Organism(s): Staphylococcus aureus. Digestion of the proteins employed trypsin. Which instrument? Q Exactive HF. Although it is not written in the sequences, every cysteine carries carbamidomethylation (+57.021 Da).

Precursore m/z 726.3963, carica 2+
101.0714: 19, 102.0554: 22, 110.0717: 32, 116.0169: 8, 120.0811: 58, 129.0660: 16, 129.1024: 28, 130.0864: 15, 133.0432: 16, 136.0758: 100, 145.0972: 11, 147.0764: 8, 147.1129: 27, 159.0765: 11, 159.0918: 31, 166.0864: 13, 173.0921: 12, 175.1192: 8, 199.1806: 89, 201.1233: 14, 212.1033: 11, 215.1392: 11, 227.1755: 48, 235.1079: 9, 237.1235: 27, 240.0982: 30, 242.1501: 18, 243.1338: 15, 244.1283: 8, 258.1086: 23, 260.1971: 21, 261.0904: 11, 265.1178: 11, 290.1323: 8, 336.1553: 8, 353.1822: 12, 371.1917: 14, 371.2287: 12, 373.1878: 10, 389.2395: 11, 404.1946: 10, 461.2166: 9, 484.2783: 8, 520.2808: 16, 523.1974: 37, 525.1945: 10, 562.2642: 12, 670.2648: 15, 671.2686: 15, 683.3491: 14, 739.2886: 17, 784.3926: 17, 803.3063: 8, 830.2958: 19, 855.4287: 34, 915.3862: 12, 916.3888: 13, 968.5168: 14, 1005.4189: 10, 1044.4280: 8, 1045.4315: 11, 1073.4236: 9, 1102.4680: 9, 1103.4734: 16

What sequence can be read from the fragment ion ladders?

The precursor at m/z 726.3963, charge 2+, has a neutral mass of 1450.778 Da.

The y ions, taken from the C-terminus, build up from water plus a proton (19.018):
y1 147.1129: +128.0951 = K
y2 260.1971: +113.0842 = L/I
y3 389.2395: +129.0424 = E
y4 520.2808: +131.0413 = M
y5 683.3491: +163.0683 = Y
y6 784.3926: +101.0435 = T
y7 855.4287: +71.0361 = A
y8 968.5168: +113.0881 = L/I
Difference between MH+ and the last y ion: 483.27 = unidentified residues

Stepping through the b ions from the N-terminus, beginning from a proton (1.007):
b2 227.1755: +226.1682 = perhaps L/I + L/I
b4 484.2783: +257.1028 = tentatively A + W, or C(+57.02) + P, or E + Q, order unknown

Together the steps give <226.1682><257.1028>LATYMELK, with each open stretch written as its mass. L is written for L/I.

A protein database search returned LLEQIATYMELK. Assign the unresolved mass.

LL accounts for the 226.1682 gap (calc. 226.168).
EQ accounts for the 257.1028 gap (calc. 257.101).
Whole peptide: calculated 1450.774 Da, measured 1450.778.

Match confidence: confident, 99%
Identified fragments: 101.0714 (imm Q), 102.0554 (imm E), 129.1024 (y1-18), 130.0864 (y1-17), 136.0758 (imm Y), 147.1129 (y1), 199.1806 (a2), 227.1755 (b2), 260.1971 (y2), 336.1553 (internal-ATY), 353.1822 (internal-LEQ-18), 371.1917 (internal-LEQ), 371.2287 (y3-18), 389.2395 (y3), 484.2783 (b4), 520.2808 (y4), 683.3491 (y5), 784.3926 (y6), 855.4287 (y7), 968.5168 (y8)